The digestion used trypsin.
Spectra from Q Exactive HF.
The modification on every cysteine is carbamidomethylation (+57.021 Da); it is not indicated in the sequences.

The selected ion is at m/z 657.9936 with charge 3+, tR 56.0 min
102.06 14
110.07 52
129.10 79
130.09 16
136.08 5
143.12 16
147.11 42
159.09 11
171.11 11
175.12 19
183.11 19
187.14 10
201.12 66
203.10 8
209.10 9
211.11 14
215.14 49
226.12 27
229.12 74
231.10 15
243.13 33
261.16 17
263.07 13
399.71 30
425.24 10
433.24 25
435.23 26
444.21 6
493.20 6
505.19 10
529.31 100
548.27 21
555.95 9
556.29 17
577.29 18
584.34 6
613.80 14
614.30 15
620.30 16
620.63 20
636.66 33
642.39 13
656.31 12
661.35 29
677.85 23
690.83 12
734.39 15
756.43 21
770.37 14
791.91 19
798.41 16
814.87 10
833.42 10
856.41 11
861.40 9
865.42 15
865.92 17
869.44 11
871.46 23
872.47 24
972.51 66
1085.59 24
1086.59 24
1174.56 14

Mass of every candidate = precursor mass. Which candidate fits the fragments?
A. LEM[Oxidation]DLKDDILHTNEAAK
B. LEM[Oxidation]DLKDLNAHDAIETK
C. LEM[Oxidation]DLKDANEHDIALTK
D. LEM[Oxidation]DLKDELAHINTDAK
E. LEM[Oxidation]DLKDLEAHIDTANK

Best fit: E
Matches (b and y ions) = 11 for A, 11 for B, 10 for C, 18 for D and 22 for E.

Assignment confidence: 99%
Labelled peaks:
147.11 y1 +K
261.16 y2 +N
433.24 y4 +TA
548.27 y5 +D
661.35 y6 +I
798.41 y7 +H
399.71 y7++
869.44 y8 +A
435.23 y8++
556.29 y10++ +LE
613.80 y11++ +D
677.85 y12++ +K
734.39 y13++ +L
791.91 y14++ +D
865.42 y15++ +M[Oxidation]
577.29 y15+++
620.30 y16+++ +E
243.13 b2 +LE
505.19 b4 +M[Oxidation]D
861.40 b7 +LKD
1174.56 b10 +LEA
656.31 b11++ +H
770.37 b13++ +ID
856.41 b15++ +TA
129.10 y1-H2O
130.09 y1-NH3
833.42 y15-CH4SO++
215.14 a2
636.66 prec-CH4SO+++
102.06 E immonium
110.07 H immonium
620.63 y16+++ iso1
865.92 y15++ iso1
Looks chimeric with: EVITDNLPGSIR (2+, m/z 657.36): y1 175.12, b2 229.12, y5 529.31, y6 642.39, y7 756.43, y8 871.46, y9 972.51, y10 1085.59